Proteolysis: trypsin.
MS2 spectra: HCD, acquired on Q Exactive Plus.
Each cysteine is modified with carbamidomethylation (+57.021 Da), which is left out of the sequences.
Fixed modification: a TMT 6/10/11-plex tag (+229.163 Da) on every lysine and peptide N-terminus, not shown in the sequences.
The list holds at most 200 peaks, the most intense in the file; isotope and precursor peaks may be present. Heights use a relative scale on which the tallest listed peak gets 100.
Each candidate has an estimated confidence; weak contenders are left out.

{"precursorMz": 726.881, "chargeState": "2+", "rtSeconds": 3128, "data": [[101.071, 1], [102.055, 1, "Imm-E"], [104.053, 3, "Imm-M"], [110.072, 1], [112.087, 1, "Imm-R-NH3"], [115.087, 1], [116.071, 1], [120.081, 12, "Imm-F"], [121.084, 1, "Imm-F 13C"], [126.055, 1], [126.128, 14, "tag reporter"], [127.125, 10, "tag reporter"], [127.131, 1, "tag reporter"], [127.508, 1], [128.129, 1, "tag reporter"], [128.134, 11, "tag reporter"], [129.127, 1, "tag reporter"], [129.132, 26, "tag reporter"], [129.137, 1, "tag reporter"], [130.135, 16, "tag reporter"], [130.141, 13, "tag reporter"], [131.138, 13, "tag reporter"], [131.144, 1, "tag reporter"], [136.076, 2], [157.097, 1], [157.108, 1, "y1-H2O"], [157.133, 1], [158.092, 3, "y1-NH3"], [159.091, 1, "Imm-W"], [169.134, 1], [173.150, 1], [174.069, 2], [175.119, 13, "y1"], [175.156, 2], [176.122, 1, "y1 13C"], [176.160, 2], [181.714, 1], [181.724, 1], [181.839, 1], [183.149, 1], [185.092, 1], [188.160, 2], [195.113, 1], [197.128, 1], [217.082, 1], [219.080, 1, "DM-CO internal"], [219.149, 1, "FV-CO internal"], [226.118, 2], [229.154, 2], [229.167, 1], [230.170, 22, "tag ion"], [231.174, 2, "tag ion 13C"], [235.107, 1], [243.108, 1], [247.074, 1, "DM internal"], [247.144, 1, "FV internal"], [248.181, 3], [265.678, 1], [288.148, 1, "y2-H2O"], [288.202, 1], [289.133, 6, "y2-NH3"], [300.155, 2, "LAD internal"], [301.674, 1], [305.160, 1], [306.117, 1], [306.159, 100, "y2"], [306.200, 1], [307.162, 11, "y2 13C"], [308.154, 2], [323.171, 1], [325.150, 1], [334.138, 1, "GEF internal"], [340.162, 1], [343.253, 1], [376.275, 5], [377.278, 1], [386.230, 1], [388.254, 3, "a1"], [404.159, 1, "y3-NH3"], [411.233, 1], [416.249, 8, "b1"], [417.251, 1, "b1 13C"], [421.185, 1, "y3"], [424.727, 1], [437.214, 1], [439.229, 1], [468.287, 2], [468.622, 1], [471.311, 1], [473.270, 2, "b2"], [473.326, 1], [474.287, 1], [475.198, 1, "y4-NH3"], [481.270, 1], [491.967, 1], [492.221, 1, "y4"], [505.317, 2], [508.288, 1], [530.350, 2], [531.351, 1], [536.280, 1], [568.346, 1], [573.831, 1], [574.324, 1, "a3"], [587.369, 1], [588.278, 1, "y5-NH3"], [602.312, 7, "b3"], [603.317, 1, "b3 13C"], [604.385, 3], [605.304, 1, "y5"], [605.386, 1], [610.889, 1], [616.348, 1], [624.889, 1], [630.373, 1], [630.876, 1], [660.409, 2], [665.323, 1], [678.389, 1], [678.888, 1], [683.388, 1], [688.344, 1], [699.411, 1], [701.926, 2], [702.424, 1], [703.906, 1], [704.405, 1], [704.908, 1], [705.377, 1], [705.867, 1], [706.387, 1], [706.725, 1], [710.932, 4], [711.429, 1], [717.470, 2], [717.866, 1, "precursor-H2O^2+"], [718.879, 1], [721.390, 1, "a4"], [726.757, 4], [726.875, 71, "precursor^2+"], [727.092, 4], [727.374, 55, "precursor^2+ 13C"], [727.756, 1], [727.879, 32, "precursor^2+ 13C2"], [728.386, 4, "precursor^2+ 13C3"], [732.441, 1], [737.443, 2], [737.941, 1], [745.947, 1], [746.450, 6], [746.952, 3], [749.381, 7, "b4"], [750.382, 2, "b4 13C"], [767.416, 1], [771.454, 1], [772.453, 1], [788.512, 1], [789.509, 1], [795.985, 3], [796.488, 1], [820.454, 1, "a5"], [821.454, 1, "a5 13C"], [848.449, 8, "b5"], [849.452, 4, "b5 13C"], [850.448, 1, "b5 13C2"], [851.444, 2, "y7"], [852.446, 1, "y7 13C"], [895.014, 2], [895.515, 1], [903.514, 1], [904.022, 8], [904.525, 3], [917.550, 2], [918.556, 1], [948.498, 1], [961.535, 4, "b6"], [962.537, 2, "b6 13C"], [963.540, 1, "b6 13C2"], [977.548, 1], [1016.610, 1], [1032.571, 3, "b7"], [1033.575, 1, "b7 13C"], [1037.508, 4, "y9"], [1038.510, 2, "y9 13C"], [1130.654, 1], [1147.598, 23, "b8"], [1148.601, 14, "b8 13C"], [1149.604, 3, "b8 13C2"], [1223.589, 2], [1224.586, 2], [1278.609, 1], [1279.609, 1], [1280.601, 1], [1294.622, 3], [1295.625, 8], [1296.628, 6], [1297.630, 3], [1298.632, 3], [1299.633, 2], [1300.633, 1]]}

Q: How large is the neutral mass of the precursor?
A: Taking the proton mass 1.00728 off the m/z and then multiplying by 2 gives 1451.747 Da.

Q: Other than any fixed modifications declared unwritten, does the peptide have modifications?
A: No.

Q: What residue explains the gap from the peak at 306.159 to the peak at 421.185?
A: Spacing 115.026 -> aspartate (D), residue mass 115.027.

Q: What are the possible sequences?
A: WGEFVLADMR
P(correct): 99%

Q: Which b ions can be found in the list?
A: b1, b2, b3, b4, b5, b6, b7 and b8.